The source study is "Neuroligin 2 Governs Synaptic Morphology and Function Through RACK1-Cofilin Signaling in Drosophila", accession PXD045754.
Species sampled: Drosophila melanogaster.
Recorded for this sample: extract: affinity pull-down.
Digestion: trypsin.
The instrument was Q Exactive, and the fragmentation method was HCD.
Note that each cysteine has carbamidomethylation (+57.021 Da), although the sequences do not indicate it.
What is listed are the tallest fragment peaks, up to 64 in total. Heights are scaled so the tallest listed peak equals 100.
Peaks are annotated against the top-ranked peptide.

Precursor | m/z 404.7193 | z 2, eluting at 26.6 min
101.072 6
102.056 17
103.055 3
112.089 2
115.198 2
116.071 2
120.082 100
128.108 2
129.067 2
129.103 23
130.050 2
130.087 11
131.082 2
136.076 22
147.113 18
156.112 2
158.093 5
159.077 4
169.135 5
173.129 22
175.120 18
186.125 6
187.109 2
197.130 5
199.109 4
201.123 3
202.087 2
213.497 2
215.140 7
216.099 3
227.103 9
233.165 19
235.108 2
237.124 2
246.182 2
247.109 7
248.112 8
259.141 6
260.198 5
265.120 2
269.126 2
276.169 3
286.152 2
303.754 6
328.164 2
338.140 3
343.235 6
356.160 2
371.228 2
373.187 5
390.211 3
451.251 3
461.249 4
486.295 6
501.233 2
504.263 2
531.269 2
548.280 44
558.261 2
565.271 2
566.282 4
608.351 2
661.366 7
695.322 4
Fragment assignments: 175.120 -> y1 | 276.169 -> y2 | 390.211 -> y3 | 461.249 -> y4 | 548.280 -> y5 | 661.366 -> y6 | 158.093 -> y1-17 | 259.141 -> y2-17 | 373.187 -> y3-17 | 233.165 -> a2 | 131.082 -> int SA-28 | 159.077 -> int SA | 173.129 -> int LS-28 | 201.123 -> int LS | 216.099 -> int NT | 112.089 -> imm R-17 | 120.082 -> imm F
Best hit: FLSANTR - 99%
Modifications: none
Elemental formula: C35H57N11O11
Monoisotopic mass: 807.4239 Da
Error: +0.2 ppm
Protein: GH11113p (Galk, Q95U34)
Species: Drosophila melanogaster
Measured neutral mass: 807.424 Da
Order not shown by the fragments: none